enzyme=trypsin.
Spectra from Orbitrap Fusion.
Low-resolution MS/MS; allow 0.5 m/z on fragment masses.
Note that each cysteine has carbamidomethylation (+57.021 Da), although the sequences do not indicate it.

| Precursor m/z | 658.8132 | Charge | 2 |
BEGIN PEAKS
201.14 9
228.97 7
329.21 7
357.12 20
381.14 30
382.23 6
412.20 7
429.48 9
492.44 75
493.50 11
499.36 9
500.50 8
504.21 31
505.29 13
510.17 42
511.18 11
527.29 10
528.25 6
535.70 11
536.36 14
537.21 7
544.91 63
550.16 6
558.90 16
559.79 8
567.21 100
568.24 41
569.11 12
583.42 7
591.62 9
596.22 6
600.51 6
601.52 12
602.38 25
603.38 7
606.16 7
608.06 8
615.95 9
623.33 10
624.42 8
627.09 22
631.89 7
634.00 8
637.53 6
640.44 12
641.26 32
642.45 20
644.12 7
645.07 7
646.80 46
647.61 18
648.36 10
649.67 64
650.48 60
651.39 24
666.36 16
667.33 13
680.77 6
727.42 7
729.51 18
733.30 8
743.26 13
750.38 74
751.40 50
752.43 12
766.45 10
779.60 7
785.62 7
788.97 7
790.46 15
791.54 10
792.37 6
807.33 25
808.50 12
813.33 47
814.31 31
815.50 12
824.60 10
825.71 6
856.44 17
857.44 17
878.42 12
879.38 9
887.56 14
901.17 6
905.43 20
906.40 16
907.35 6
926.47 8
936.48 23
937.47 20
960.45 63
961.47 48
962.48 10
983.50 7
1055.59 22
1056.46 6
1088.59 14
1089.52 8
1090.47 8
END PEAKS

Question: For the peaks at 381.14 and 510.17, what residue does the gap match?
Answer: The observed gap, 129.03, agrees with the residue mass of glutamate (E), 129.04.

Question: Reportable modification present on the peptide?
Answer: Yes - oxidation on M10.

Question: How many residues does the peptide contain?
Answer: Residue count: 11.

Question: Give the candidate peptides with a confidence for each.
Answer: DLQFFVGESM[+15.9949]K
How sure: 99%

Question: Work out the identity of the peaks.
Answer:
y5	567.21
b6	750.38
precursor-H2O²⁺	649.67
y8	960.45
y9²⁺	544.91
y8 13C	961.47
y7	813.33
y4	510.17
y5 13C	568.24
y7 13C	814.31
b4	504.21
y3	381.14
b7	807.33
b8	936.48
b3	357.12
y6	666.36
y9	1088.59
b4 13C	505.29
b7 13C	808.50
y4 13C	511.18
a5	623.33
a2	201.14
b6-NH3	733.30
y9 13C	1089.52
a3	329.21
b2	228.97
y3 13C	382.23
y5-NH3	550.16

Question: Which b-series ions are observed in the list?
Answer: b2, b3, b4, b6, b7 and b8.

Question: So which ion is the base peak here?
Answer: m/z 567.21 is assigned as y5, that is, the last 5 residues (GESMK), charge 1+.

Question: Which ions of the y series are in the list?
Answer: y3, y4, y5, y6, y7, y8 and y9.

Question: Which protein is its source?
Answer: TCTP domain-containing protein (KP509_36G052900, A0A8T2QBY6), residues 127 to 137.